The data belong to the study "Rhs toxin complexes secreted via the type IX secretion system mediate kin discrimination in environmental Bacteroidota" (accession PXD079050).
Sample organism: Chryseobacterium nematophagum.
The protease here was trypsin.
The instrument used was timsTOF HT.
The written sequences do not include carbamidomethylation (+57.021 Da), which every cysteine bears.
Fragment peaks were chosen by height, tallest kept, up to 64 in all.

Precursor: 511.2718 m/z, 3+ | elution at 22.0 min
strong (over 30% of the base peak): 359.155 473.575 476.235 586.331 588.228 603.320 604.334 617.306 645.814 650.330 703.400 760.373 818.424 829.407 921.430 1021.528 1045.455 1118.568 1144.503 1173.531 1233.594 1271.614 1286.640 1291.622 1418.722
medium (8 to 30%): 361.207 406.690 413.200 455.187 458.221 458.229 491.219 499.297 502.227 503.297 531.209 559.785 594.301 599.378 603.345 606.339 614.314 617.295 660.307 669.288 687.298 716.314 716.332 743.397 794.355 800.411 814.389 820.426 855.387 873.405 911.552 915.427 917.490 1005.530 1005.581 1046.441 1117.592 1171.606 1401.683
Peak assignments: 361.21 [y3], 476.24 [y4], 604.33 [y5], 703.40 [y6], 818.42 [y7], 917.49 [y8], 1118.57 [y11], 559.79 [y11^2+], 1233.59 [y12], 617.31 [y12^2+], 645.81 [y13^2+], 1418.72 [y14], 473.58 [y14^3+], 829.41 [b9], 1171.61 [b12], 1286.64 [b13], 458.22 [y4-18], 586.33 [y5-18], 800.41 [y7-18], 1401.68 [y14-17], 406.69 [b9-17^2+], 359.16 [internal-KDN(deam)], 458.23 [internal-DVKD]
Suggested sequence: LKGN(deam)GGSVDVKDN(deam)VK
Confidence: firm
Calculated monoisotopic mass: 1530.7890 Da
Share of listed intensity explained: 44%
Residues whose order the peaks leave open: G5-S7, V14-K15